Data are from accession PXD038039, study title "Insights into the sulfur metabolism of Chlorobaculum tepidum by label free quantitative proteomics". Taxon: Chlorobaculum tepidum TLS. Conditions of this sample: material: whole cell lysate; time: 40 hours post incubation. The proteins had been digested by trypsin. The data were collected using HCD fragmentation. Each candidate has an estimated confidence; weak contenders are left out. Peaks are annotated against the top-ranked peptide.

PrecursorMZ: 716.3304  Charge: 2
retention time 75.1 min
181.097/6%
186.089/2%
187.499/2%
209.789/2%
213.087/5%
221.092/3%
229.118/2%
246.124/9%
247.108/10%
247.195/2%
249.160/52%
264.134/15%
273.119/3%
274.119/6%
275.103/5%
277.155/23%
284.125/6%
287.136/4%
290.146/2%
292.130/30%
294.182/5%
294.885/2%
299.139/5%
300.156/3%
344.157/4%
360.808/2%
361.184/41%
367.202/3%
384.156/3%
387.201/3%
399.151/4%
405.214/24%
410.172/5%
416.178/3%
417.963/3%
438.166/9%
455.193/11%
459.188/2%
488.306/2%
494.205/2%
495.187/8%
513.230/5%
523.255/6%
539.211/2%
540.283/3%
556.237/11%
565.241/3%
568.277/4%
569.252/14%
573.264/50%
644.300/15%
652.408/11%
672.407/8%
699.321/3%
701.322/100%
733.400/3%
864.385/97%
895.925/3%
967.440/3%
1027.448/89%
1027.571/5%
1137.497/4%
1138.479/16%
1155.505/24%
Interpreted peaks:
| m/z | ion |
|---|---|
| 290.15 | y(2)+ |
| 361.18 | y(3)+ |
| 573.26 | y(5)+ |
| 644.30 | y(6)+ |
| 701.32 | y(7)+ |
| 864.39 | y(8)+ |
| 1027.45 | y(9)+ |
| 1155.51 | y(10)+ |
| 277.16 | b(2)+ |
| 405.21 | b(3)+ |
| 568.28 | b(4)+ |
| 273.12 | y(2)-NH3+ |
| 344.16 | y(3)-NH3+ |
| 459.19 | y(4)-NH3+ |
| 556.24 | y(5)-NH3+ |
| 1137.50 | y(10)-H2O+ |
| 1138.48 | y(10)-NH3+ |
| 569.25 | y(10)-H2O++ |
| 387.20 | b(3)-H2O+ |
| 249.16 | a(2)+ |
| 540.28 | a(4)+ |
| 213.09 | int. PD |
| 221.09 | int. YG |
| 264.13 | int. YQ-CO |
| 284.13 | int. APD |
| 292.13 | int. YQ |
| 384.16 | int. YYG |
| 399.15 | int. PDAD |
| 455.19 | int. YQY |
Top hit: LYQYYGAPDADR
Confidence in the match: high, 99%
Modified residues: none; Error: -0.3 ppm; Backbone bonds with an ion: 8 of 11; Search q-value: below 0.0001; Protein: Pyruvate flavodoxin/ferrodoxin oxidoreductase (nifJ, Q8KC02); Protein positions: 260-271; Species: Chlorobaculum tepidum; Residues the ladder does not order: L1-Y2, P8-D9, D11-R12